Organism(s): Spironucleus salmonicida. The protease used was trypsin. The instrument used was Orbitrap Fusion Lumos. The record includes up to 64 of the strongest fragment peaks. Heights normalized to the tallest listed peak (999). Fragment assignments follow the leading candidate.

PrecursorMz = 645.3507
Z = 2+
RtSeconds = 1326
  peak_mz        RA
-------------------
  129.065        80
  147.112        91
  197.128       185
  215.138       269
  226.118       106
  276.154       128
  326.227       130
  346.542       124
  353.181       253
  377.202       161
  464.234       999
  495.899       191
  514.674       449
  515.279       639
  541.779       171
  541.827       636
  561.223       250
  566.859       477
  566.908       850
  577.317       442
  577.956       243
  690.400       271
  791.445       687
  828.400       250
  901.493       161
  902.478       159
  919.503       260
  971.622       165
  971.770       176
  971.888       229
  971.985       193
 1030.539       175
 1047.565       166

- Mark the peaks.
    147.11 y1 +K
  276.15 y2 +E
  377.20 y3 +T
  464.23 y4 +S
  577.32 y5 +I
  690.40 y6 +L
  791.45 y7 +T
  919.50 y8 +Q
  1047.57 y9 +Q
  901.49 y8-H2O
  902.48 y8-NH3
  1030.54 y9-NH3
  515.28 y9-H2O²⁺
  353.18 b3-H2O
  215.14 a2

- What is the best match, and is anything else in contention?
  ELQQTLISTEK (confidence 0.99)

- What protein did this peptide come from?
  Structural maintenance of chromosomes protein (SS50377_17948, V6LPH9), residues 979 to 989.

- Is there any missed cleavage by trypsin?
  It has none.